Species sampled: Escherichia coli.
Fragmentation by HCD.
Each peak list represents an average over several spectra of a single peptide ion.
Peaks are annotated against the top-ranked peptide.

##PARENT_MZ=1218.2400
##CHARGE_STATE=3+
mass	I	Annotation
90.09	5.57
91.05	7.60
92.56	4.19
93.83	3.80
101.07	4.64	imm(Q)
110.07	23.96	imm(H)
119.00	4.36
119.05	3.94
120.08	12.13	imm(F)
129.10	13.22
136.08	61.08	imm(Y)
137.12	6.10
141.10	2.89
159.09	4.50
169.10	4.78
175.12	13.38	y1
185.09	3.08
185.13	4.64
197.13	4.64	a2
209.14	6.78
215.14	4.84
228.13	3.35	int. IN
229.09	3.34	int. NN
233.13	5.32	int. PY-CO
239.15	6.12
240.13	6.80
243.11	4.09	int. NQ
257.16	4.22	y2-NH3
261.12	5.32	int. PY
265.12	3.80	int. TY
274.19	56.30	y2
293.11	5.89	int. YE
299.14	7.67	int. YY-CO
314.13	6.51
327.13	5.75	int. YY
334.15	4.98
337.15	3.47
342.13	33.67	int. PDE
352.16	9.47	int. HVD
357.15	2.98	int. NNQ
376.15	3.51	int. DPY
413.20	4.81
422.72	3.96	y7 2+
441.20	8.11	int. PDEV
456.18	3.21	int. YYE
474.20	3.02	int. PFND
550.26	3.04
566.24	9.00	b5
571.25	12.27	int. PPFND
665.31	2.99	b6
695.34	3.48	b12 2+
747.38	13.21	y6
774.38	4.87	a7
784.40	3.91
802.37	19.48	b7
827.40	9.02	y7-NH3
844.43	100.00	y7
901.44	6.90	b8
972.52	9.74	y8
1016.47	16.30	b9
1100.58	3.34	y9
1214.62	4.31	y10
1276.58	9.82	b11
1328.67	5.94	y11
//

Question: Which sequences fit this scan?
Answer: E[Glu->pyro-Glu]IPDEVHVDPYLCTYYYEINNQKPPFNDVR, probability 99%